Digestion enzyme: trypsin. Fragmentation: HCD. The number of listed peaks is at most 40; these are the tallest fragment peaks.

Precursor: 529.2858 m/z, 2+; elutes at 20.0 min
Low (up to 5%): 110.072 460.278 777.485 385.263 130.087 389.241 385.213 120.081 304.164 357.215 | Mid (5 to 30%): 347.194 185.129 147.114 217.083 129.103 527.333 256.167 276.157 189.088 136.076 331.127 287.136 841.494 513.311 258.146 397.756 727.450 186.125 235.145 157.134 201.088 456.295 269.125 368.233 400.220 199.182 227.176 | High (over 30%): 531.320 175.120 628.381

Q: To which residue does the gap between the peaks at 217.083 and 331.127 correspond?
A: A difference of 114.044 is observed; it matches asparagine (N), residue mass 114.043.

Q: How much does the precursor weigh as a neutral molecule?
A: Result 1056.557 Da; calc: (m/z − 1.00728) × 2.

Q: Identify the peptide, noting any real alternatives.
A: SENVTAAPIR (prob. 99%)

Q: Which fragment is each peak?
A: 175.120 (y(1)), 189.088 (a(2)), 217.083 (b(2)), 331.127 (b(3)), 368.233 (y(3)-NH3), 456.295 (y(4)), 527.333 (y(5)), 628.381 (y(6)), 727.450 (y(7)), 841.494 (y(8))

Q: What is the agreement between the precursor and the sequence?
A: Since the calculated m/z is 529.2855, the error works out to +0.6 ppm.